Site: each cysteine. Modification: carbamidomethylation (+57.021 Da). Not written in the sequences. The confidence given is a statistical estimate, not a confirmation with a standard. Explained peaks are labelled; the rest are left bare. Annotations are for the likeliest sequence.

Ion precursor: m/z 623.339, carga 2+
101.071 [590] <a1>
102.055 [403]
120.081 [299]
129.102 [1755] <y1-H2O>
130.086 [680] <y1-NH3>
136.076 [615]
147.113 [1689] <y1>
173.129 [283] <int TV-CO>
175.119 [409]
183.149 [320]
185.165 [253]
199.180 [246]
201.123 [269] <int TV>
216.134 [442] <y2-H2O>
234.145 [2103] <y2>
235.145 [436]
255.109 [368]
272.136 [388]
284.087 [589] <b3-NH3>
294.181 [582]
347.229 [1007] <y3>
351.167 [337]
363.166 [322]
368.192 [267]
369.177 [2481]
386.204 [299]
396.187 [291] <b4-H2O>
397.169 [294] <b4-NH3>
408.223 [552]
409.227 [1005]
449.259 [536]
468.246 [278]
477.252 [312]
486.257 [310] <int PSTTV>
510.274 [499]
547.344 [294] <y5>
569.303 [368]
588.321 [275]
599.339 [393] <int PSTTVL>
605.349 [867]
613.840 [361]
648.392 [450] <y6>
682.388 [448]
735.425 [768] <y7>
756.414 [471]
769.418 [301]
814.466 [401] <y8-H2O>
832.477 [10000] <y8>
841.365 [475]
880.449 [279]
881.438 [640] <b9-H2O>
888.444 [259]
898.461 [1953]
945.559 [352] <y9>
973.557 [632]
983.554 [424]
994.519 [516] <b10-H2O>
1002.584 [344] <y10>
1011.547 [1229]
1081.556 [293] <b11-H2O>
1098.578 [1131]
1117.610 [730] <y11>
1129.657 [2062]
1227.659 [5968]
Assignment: QN[Deamidated]GLPSTTVLSK, 0.99
Mods: deamidation on N2
Elemental formula: C53H92N14O20
Theoretical neutral mass: 1244.6612 Da
Cleavages seen: 10 of 11
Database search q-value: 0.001
Stretches of unproven order: T8-V9

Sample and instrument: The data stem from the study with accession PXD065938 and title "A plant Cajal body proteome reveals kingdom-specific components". The sample comes from Nicotiana benthamiana. Sample details: material: leaf nuclear fractions and isolated Cajal bodies; extract: fluorescence-activated sorted nuclei and particles, crosslink reversed; method: label-free, Orbitrap Exploris 480, top20 HCD; pooled peak list. Cleaved with trypsin. Where isotope peaks gave a fragment's charge, it was converted to its singly charged m/z.